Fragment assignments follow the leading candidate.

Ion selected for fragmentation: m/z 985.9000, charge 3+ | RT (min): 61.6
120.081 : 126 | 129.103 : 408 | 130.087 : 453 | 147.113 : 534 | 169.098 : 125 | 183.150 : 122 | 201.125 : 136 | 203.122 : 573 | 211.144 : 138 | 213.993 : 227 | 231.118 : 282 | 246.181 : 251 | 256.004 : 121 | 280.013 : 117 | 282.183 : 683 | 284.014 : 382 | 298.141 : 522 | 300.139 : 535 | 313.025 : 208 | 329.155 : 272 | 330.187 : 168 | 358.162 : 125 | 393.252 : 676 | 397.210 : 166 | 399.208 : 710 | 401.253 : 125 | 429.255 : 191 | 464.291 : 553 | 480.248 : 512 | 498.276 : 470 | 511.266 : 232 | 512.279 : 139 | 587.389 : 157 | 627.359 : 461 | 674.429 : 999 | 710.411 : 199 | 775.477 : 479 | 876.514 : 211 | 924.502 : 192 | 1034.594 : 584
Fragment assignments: immonium F 120.081, y1-H2O 129.103, y1-NH3 130.087, y1 147.113, internal-PA 169.098, internal-PI-CO 183.150, internal-LS 201.125, a2 203.122, internal-PI 211.144, b2 231.118, y2 246.181, internal-PIA 282.183, internal-PAE 298.141, b3 330.187, internal-DIE 358.162, y3 393.252, internal-VPAE 397.210, internal-PIAF 429.255, y4 464.291, y6 674.429, y7 775.477, y10 1034.594
Top candidate: MVVLSVPAEVTVILLDIEGTTTPIAFVK 90%
Modified residues: none | Error: +4.3 ppm | Explained intensity: 61% | Source protein: Enolase-phosphatase E1 (ENOPH1, Q9UHY7) | Residues: 1-28 | Observed mass: 2954.678 Da | Order not fixed by the main ion series: M1-V2, L4-E18, G19-T21, P23-I24

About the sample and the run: Sampled organism(s): Homo sapiens. The digesting enzyme was trypsin. The experiment used HCD for fragmentation.